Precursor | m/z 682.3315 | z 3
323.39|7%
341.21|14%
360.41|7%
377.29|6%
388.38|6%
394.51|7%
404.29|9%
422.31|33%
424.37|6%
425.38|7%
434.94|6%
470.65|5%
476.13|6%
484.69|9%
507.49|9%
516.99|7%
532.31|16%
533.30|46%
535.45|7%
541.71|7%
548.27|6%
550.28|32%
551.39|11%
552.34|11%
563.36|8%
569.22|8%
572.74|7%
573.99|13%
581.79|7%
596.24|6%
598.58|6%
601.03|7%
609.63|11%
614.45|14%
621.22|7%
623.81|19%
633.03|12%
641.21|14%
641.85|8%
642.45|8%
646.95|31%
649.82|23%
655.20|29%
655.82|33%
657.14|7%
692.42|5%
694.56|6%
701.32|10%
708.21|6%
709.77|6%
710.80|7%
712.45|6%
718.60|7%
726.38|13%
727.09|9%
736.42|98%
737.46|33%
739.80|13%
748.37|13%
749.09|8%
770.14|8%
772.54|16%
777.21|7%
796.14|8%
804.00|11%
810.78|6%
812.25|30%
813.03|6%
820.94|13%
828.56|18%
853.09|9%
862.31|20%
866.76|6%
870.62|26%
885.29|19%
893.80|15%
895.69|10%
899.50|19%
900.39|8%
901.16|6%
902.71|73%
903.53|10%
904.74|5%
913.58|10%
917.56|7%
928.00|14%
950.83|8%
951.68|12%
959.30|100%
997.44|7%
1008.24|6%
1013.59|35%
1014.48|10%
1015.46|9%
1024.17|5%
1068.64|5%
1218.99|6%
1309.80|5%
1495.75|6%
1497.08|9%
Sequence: KIVKETEGM(ox)NYWQGW(diox)K
P(correct): 90%
Modifications: oxidation on M9 and dioxidation on W15 | Theoretical neutral mass: 2043.9724 Da | Explained intensity: 49% | Cleavages seen: 10 of 15 | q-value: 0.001 | Measured neutral mass: 2043.973 Da
Peak assignments: y3 (422.31); y4 (550.28); y5 (736.42); y6 (899.50); y7 (1013.59); y7++ (507.49); y9++ (609.63); y13++ (853.09); y14++ (902.71); y15++ (959.30); b5 (598.58); b7 (828.56); b9++ (516.99); b10++ (573.99); b11 (1309.80); b11++ (655.82); b12 (1495.75); b12++ (748.37); b13++ (812.25); y3-H2O (404.29); y4-H2O (532.31); y4-NH3 (533.30); b3-H2O (323.39); y4 isotope (551.39); y5 isotope (737.46); y6 isotope (900.39); y7 isotope (1014.48)

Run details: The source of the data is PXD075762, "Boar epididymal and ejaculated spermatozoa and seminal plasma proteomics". Organism: Sus scrofa domesticus. The sample: strain: Pietrain; material: ejaculated spermatozoa; health: mature fertile; fraction: gel band 17; extract: SDS extraction, SDS-PAGE in-gel tryptic digest. The digesting enzyme was trypsin. How were the spectra acquired? On LTQ Orbitrap Velos, using CID. Fragments were measured at unit resolution, so match them within 0.5 m/z.